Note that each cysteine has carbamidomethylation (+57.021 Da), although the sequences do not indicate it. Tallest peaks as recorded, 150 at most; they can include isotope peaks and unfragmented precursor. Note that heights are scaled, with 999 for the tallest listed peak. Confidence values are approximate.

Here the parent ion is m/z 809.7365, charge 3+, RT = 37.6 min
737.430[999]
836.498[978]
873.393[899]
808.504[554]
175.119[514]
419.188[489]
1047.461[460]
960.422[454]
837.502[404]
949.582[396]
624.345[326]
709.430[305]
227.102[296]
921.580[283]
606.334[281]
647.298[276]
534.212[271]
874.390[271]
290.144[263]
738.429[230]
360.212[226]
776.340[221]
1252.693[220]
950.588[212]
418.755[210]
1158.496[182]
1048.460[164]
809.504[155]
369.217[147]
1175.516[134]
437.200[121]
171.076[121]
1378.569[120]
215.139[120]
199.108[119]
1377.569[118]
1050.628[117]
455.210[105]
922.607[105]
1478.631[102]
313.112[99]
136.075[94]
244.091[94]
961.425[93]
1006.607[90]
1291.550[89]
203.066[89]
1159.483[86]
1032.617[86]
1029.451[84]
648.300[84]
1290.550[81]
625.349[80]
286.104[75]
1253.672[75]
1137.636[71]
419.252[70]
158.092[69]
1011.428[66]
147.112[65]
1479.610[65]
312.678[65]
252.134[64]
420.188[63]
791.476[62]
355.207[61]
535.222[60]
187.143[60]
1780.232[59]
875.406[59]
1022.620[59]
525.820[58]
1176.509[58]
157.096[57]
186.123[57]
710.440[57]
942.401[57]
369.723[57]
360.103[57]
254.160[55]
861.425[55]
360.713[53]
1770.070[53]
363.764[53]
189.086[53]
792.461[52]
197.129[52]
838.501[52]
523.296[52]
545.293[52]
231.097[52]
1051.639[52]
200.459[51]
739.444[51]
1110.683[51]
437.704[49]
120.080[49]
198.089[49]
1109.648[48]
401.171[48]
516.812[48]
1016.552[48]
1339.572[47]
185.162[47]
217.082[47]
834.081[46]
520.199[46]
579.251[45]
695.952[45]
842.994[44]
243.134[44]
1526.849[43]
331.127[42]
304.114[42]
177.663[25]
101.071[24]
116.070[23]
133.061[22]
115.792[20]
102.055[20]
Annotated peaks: b7 (737.430) | b8 (836.498) | y7 (873.393) | a8 (808.504) | y1 (175.119) | y3 (419.188) | y9 (1047.461) | y8 (960.422) | b8 iso1 (837.502) | b9 (949.582) | b6 (624.345) | a7 (709.430) | internal PE (227.102) | a9 (921.580) | b6-18 (606.334) | y5 (647.298) | y4 (534.212) | y7 iso1 (874.390) | y2 (290.144) | b7 iso1 (738.429) | b7-18^2 (360.212) | y6 (776.340) | b12 (1252.693) | b9 iso1 (950.588) | b8^2 (418.755) | y10-17 (1158.496) | y9 iso1 (1048.460) | a8 iso1 (809.504) | b7^2 (369.217) | y10 (1175.516) | y7^2 (437.200) | internal TS-18 (171.076) | y12 iso1 (1378.569) | internal TL (215.139) | internal PT (199.108) | y12 (1377.569) | b10 (1050.628) | internal PEID (455.210) | y13 (1478.631) | internal SDQ-18 (313.112) | internal DQ (244.091) | y8 iso1 (961.425) | y11 iso1 (1291.550) | internal SD (203.066) | b10-18 (1032.617) | y9-18 (1029.451) | y5 iso1 (648.300) | y11 (1290.550) | b6 iso1 (625.349) | internal TSD-18 (286.104) | b8^2 iso1 (419.252) | y1-17 (158.092) | b6^2 (312.678) | y3 iso1 (420.188) | b3 (355.207) | internal TL-28 (187.143) | b10^2 (525.820) | y10 iso1 (1176.509) | y8-18 (942.401) | internal DED (360.103) | b2 (254.160) | b7-18^2 iso1 (360.713) | internal TS (189.086) | internal TL-18 (197.129) | b8 iso2 (838.501) | b5 (523.296) | b10 iso1 (1051.639) | y7^2 iso1 (437.704) | y3-18 (401.171) | b10-18^2 (516.812) | y10-18^2 (579.251) | internal EI (243.134) | internal SDQ (331.127) | internal TSD (304.114) | immonium Q (101.071) | immonium E (102.055)
Candidates, best first:
- RPTPATLVLTSDQSSPEIDEDR, 0.99
Theoretical neutral mass: 2426.1925 Da | Share of listed intensity explained: 85% | Bonds covered: 19 of 21 | Observed mass: 2426.188 Da | Order not fixed by the main ion series: R1-P2, P4-A5

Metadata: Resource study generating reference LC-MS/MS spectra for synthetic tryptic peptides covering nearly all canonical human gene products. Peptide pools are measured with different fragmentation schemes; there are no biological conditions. Recorded for this sample: run type: standard. The method of fragmentation was HCD. The peptides are synthetic standards.